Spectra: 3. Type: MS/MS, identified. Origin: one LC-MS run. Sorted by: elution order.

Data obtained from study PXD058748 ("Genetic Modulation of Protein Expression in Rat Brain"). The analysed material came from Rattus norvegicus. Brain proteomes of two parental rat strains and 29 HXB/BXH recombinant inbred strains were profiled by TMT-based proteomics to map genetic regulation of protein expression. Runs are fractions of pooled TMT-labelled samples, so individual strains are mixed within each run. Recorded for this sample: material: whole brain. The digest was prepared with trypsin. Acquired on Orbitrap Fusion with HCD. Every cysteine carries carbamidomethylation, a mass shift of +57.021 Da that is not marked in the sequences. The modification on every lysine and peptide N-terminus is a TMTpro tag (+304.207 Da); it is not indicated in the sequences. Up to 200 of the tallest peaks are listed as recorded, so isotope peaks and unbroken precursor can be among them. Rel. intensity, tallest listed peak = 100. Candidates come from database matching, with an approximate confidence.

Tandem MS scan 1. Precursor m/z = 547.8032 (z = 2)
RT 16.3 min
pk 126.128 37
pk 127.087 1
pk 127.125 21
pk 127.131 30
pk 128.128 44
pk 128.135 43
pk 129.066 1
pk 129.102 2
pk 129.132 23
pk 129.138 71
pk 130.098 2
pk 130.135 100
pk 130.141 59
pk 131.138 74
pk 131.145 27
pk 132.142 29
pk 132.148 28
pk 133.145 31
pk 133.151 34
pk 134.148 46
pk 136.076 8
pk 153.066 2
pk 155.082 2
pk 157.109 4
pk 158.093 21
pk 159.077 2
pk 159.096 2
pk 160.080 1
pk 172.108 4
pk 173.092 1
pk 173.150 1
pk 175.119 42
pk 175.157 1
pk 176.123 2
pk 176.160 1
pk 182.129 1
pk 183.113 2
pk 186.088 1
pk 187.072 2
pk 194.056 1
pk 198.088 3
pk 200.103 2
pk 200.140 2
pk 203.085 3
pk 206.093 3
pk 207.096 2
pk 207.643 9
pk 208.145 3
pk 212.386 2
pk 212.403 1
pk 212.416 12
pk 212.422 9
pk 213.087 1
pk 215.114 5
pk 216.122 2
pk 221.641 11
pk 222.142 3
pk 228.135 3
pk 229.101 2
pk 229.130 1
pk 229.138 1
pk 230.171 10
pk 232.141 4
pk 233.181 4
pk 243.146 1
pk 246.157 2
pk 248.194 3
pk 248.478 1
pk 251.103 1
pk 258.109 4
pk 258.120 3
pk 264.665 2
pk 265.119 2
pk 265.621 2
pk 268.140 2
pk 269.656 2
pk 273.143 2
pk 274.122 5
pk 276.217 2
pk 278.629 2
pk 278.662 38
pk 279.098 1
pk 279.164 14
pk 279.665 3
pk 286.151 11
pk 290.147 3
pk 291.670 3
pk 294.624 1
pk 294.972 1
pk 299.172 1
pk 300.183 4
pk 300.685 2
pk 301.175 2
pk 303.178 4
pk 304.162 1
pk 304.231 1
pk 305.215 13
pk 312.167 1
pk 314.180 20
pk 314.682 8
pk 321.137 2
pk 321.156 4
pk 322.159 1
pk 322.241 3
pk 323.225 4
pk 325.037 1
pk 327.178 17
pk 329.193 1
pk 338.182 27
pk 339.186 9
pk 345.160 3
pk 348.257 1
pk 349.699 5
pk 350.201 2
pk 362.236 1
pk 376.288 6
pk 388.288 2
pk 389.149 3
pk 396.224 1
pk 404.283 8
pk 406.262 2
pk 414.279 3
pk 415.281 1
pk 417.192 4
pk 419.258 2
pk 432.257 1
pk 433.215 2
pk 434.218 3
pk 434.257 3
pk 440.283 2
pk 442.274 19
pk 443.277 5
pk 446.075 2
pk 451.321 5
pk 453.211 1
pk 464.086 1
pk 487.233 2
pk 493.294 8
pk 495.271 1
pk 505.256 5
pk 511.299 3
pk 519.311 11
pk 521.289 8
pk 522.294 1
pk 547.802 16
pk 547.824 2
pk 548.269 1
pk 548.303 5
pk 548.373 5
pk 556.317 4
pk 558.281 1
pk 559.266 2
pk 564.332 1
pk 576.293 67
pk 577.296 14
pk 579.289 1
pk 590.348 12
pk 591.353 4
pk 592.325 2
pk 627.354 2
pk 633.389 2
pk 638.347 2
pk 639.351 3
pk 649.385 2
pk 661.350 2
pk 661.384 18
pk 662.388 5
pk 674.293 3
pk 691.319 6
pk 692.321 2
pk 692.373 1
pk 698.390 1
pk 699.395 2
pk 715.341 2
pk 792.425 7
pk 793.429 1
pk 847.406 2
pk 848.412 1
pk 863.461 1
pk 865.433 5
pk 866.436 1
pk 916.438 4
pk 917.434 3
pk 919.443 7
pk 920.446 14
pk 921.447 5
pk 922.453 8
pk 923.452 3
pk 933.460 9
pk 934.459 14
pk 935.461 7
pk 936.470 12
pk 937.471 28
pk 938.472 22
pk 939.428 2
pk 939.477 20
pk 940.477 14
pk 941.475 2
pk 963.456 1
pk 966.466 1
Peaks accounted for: 175.119 (y1), 232.141 (y2), 303.178 (y3), 434.218 (y4), 505.256 (y5), 576.293 (y6), 691.319 (y7), 404.283 (b1), 519.311 (b2), 590.348 (b3), 661.384 (b4), 792.425 (b5), 863.461 (b6), 157.109 (y1-18), 158.093 (y1-17), 215.114 (y2-17), 286.151 (y3-17), 417.192 (y4-17), 559.266 (y6-17), 674.293 (y7-17), 376.288 (a1), 633.389 (a4), 547.802 (precursor^2), 258.109 (DAA internal), 274.122 (AAM internal), 345.160 (AAMA internal), 389.149 (DAAM internal), 305.215 (whole tag), 126.128 (reporter ion), 127.125 (reporter ion), 127.131 (reporter ion), 128.128 (reporter ion), 128.135 (reporter ion), 129.132 (reporter ion), 129.138 (reporter ion), 130.135 (reporter ion), 130.141 (reporter ion), 131.138 (reporter ion), 131.145 (reporter ion), 132.142 (reporter ion), 132.148 (reporter ion), 133.145 (reporter ion), 133.151 (reporter ion), 134.148 (reporter ion), 159.096 (y1-17 iso1), 176.123 (y1 iso1), 548.303 (precursor^2 iso1), 577.296 (y6 iso1), 591.353 (b3 iso1), 662.388 (b4 iso1), 692.321 (y7 iso1), 793.429 (b5 iso1)
Candidate: VDAAMAGR
Assignment confidence: 99%
Calculated mass: 1093.5875 Da; Precursor mass error: +4.0 ppm; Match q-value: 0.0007; Neutral mass: 1093.592 Da

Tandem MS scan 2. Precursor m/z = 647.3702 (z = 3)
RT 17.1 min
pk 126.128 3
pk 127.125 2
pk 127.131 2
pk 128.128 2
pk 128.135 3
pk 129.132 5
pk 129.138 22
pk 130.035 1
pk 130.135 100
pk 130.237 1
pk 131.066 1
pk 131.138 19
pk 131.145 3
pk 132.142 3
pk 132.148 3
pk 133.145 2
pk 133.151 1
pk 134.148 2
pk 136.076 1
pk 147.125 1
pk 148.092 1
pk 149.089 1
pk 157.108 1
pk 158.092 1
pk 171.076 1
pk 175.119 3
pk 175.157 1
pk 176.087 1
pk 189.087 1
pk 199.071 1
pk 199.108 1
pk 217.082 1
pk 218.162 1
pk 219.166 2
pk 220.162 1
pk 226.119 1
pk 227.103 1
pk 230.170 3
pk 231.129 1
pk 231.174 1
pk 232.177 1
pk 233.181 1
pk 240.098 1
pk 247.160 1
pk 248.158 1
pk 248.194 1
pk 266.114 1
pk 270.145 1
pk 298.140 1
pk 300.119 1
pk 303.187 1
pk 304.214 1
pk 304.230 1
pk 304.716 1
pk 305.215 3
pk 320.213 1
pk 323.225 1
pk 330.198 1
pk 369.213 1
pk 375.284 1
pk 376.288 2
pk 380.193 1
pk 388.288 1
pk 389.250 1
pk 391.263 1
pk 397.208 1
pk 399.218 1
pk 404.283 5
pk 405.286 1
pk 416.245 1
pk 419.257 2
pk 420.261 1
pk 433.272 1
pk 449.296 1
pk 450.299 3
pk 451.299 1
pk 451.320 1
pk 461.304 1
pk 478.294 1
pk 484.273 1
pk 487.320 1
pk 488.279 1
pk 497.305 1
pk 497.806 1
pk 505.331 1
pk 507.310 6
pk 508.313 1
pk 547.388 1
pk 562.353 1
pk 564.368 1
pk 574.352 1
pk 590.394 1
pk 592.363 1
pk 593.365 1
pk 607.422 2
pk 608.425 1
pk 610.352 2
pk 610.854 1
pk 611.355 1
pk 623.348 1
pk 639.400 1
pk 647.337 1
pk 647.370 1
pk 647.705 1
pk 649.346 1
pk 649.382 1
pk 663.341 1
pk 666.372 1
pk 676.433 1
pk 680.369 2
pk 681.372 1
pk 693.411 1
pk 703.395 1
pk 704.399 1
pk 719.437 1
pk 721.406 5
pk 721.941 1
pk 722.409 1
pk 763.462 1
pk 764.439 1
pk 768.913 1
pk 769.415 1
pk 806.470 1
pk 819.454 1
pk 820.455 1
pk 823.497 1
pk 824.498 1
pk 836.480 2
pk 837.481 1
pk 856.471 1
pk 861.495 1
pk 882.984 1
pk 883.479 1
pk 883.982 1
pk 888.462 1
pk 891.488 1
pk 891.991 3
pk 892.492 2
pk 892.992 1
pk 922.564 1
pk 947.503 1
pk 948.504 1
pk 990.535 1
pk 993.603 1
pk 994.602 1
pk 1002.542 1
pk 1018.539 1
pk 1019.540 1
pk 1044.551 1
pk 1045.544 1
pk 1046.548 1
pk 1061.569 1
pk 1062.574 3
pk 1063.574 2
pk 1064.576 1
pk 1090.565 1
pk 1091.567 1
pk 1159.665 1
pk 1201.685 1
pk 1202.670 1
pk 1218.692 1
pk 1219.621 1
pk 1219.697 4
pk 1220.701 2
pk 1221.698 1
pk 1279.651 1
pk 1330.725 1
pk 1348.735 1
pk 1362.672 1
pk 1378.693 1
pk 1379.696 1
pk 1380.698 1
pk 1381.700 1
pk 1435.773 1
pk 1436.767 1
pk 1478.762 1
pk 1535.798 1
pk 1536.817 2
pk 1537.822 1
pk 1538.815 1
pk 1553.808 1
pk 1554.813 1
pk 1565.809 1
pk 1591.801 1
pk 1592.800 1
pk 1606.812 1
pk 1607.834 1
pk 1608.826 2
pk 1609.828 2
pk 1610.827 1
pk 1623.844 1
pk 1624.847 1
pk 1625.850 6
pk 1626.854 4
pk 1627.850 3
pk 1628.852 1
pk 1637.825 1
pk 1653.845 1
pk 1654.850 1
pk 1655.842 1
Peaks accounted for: 175.119 (y1), 607.422 (y2), 304.214 (y2^2), 823.497 (y4), 922.564 (y5), 993.603 (y6), 497.305 (y6^2), 1219.697 (y8), 610.352 (y8^2), 1348.735 (y9), 1435.773 (y10), 1536.817 (y11), 768.913 (y11^2), 404.283 (b1), 505.331 (b2), 592.363 (b3), 721.406 (b4), 947.503 (b6), 1018.539 (b7), 157.108 (y1-18), 158.092 (y1-17), 590.394 (y2-17), 719.437 (y3-17), 806.470 (y4-17), 1201.685 (y8-18), 1202.670 (y8-17), 1330.725 (y9-18), 487.320 (b2-18), 574.352 (b3-18), 703.395 (b4-18), 376.288 (a1), 564.368 (a3), 693.411 (a4), 647.370 (precursor^3), 298.140 (PEA internal), 397.208 (PEAV internal), 649.382 (SEK internal), 305.215 (whole tag), 126.128 (reporter ion), 127.125 (reporter ion), 127.131 (reporter ion), 128.128 (reporter ion), 128.135 (reporter ion), 129.132 (reporter ion), 129.138 (reporter ion), 130.135 (reporter ion), 131.138 (reporter ion), 131.145 (reporter ion), 132.142 (reporter ion), 132.148 (reporter ion), 133.145 (reporter ion), 133.151 (reporter ion), 134.148 (reporter ion), 304.716 (y2^2 iso1), 405.286 (b1 iso1), 497.806 (y6^2 iso1), 593.365 (b3 iso1), 608.425 (y2 iso1), 610.854 (y8^2 iso1), 611.355 (y8^2 iso2), 647.705 (precursor^3 iso1), 704.399 (b4-18 iso1), 722.409 (b4 iso1), 769.415 (y11^2 iso1), 824.498 (y4 iso1), 948.504 (b6 iso1), 994.602 (y6 iso1), 1019.540 (b7 iso1), 1220.701 (y8 iso1), 1221.698 (y8 iso2), 1436.767 (y10 iso1), 1537.822 (y11 iso1), 1538.815 (y11 iso2)
Candidate: VTSEPEAVSEKR
Assignment confidence: 99%
Calculated mass: 1939.0872 Da; Precursor mass error: +0.8 ppm; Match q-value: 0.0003; Neutral mass: 1939.089 Da

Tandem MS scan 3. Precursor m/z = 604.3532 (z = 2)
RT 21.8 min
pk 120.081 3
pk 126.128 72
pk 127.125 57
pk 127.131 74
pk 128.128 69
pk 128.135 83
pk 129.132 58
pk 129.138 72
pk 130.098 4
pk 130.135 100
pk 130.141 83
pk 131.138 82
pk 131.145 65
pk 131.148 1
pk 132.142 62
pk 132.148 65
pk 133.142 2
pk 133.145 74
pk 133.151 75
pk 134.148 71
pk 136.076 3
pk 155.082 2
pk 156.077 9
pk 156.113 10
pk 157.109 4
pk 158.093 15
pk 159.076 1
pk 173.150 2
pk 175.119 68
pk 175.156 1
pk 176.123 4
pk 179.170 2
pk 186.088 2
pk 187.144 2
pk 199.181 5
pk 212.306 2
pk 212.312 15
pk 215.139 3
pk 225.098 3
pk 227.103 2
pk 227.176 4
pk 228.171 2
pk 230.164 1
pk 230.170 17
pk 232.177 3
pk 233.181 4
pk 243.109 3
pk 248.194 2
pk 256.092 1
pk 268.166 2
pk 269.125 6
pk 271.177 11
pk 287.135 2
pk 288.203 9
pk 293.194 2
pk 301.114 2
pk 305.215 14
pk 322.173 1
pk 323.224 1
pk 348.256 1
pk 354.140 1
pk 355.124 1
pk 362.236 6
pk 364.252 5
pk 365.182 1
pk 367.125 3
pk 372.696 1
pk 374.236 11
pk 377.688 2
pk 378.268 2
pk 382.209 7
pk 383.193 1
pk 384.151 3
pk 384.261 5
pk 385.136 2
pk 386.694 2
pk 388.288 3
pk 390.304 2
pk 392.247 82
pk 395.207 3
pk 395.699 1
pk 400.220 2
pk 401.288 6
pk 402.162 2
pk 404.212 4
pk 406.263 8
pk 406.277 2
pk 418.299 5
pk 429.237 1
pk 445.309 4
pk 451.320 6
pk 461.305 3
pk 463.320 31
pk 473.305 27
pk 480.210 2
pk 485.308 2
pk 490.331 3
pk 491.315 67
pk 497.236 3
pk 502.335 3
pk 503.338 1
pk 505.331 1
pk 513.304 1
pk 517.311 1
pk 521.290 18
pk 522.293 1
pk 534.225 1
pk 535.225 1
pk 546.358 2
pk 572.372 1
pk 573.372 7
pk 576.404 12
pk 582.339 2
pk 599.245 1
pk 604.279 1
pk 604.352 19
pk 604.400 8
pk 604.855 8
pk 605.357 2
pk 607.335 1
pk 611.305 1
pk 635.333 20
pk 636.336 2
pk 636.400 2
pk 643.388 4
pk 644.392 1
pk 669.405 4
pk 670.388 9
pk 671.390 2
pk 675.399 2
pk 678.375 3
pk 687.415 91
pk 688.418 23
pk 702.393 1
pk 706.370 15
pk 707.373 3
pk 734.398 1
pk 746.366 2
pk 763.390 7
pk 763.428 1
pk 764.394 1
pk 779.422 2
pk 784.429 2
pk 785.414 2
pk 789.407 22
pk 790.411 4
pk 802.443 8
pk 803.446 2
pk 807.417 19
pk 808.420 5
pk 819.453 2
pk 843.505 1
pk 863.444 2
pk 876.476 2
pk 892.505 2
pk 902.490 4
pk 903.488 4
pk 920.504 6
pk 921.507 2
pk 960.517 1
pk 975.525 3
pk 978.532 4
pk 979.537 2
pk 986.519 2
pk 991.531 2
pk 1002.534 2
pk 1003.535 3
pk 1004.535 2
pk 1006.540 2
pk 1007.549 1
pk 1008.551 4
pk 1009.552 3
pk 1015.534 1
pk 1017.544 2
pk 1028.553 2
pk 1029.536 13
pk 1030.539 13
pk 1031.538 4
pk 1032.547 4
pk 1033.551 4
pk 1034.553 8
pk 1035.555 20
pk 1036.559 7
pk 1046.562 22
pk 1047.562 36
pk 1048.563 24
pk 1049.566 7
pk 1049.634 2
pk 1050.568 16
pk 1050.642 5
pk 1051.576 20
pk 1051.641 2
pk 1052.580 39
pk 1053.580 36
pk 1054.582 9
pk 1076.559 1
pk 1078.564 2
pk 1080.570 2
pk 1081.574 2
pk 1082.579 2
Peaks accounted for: 175.119 (y1), 288.203 (y2), 401.288 (y3), 502.335 (y4), 573.372 (y5), 687.415 (y6), 802.443 (y7), 406.263 (b1), 521.290 (b2), 635.333 (b3), 706.370 (b4), 807.417 (b5), 920.504 (b6), 157.109 (y1-18), 158.093 (y1-17), 271.177 (y2-17), 384.261 (y3-17), 485.308 (y4-17), 669.405 (y6-18), 670.388 (y6-17), 784.429 (y7-18), 785.414 (y7-17), 789.407 (b5-18), 902.490 (b6-18), 378.268 (a1), 607.335 (a3), 678.375 (a4), 779.422 (a5), 892.505 (a6), 604.352 (precursor^2), 269.125 (NAT-18 internal), 287.135 (NAT internal), 301.114 (DNA internal), 400.220 (NATL internal), 402.162 (DNAT internal), 305.215 (whole tag), 126.128 (reporter ion), 127.125 (reporter ion), 127.131 (reporter ion), 128.128 (reporter ion), 128.135 (reporter ion), 129.132 (reporter ion), 129.138 (reporter ion), 130.135 (reporter ion), 130.141 (reporter ion), 131.138 (reporter ion), 131.145 (reporter ion), 131.148 (reporter ion), 132.142 (reporter ion), 132.148 (reporter ion), 133.142 (reporter ion), 133.145 (reporter ion), 133.151 (reporter ion), 134.148 (reporter ion), 176.123 (y1 iso1), 503.338 (y4 iso1), 522.293 (b2 iso1), 604.855 (precursor^2 iso1), 605.357 (precursor^2 iso2), 636.336 (b3 iso1), 671.390 (y6-17 iso1), 688.418 (y6 iso1), 707.373 (b4 iso1), 790.411 (b5-18 iso1), 803.446 (y7 iso1), 808.420 (b5 iso1), 903.488 (b6-18 iso1), 921.507 (b6 iso1)
Candidate: TDNATLLR
Assignment confidence: 99%
Calculated mass: 1206.6893 Da; Precursor mass error: +2.1 ppm; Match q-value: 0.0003; Neutral mass: 1206.692 Da